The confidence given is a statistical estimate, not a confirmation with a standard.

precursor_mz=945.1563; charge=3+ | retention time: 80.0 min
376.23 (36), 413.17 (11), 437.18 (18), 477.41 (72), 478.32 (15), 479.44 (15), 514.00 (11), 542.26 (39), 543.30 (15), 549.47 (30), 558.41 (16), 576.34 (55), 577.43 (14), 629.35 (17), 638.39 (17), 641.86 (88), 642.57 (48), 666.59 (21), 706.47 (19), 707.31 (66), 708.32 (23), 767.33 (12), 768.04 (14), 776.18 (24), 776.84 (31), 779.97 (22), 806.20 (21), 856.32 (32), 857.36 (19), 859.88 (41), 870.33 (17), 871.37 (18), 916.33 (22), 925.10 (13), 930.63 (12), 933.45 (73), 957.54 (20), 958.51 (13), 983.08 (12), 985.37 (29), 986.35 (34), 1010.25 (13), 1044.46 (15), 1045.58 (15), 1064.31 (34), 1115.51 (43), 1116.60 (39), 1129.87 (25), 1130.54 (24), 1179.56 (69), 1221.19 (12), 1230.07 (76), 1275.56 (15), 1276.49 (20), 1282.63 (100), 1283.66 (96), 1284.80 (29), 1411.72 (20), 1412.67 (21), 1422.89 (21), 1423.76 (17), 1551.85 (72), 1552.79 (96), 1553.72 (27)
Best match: (tmt)-NVVSGK(ac)TSAC(cam)FEPSLDYMVTK(tmt) - fairly high, 90%
PTMs: a TMT 6/10/11-plex tag on the N-terminus, acetylation on K6, carbamidomethylation on C10 and a TMT 6/10/11-plex tag on K21 | Explained intensity: 66% | Backbone bonds with an ion: 15 of 20 | Protein match: Carbamoyl-phosphate synthase [ammonia], mitochondrial (Cps1, Q8C196) | Species: Mus musculus | Neutral mass: 2832.447 Da | Order not fixed by the main ion series: N1-V3, G5-K6, P13-L15
Annotated peaks: 376.23 -> y1 | 477.41 -> y2 | 478.32 -> y2 isotope | 542.26 -> b3 | 543.30 -> b3 isotope | 558.41 -> b9++ or y3-H2O | 576.34 -> y3 | 577.43 -> y3 isotope | 629.35 -> b4 | 638.39 -> b10++ | 641.86 -> y9++ | 706.47 -> y10++ | 707.31 -> y4 | 708.32 -> y4 isotope | 767.33 -> b12-H2O++ | 776.84 -> b12++ | 779.97 -> y11++ | 856.32 -> b6 | 857.36 -> b6 isotope | 859.88 -> y12++ | 870.33 -> y5 | 925.10 -> b15++ | 957.54 -> b7 | 958.51 -> b7 isotope | 985.37 -> y6 | 1044.46 -> b8 | 1064.31 -> b17++ | 1115.51 -> b9 | 1129.87 -> b18++ | 1179.56 -> b19++ | 1230.07 -> b20++ | 1275.56 -> b10 | 1282.63 -> y9 | 1283.66 -> y9 isotope | 1411.72 -> y10 | 1412.67 -> y10 isotope | 1551.85 -> b12

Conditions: Biological source: Mus musculus. Digestion was done with trypsin. Acquisition: CID on Orbitrap Fusion Lumos. Expect fragment mass errors of up to 0.5 m/z.